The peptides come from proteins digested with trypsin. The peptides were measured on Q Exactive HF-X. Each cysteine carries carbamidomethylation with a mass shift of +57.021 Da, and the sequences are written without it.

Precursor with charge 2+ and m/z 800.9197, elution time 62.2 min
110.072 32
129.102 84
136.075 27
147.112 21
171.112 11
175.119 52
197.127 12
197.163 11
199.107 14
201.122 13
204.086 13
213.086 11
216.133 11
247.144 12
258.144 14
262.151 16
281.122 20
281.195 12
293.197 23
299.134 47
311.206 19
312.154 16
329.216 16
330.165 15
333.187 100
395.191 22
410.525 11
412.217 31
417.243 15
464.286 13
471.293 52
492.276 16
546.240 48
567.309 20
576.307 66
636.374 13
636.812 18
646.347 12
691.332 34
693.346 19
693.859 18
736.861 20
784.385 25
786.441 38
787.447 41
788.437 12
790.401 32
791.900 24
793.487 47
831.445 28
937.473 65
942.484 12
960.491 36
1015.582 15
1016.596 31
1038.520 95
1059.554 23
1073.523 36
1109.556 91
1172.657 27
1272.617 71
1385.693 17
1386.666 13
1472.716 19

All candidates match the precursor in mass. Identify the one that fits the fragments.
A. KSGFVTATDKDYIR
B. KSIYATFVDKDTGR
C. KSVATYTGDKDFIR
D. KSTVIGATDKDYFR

Candidate B, KSIYATFVDKDTGR.

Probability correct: 99%
Identified fragments: 175.119 is y1; 333.187 is y3; 576.307 is y5; 691.332 is y6; 790.401 is y7; 937.473 is y8; 1038.520 is y9; 1109.556 is y10; 1272.617 is y11; 636.812 is y11²⁺; 1385.693 is y12; 693.346 is y12²⁺; 1472.716 is y13; 736.861 is y13²⁺; 216.133 is b2; 329.216 is b3; 492.276 is b4; 199.107 is b2-NH3; 311.206 is b3-H2O; 646.347 is b6-H2O; 464.286 is a4; 791.900 is precursor-H2O²⁺; 201.122 is int(SI); 247.144 is int(FV); 136.075 is immonium Y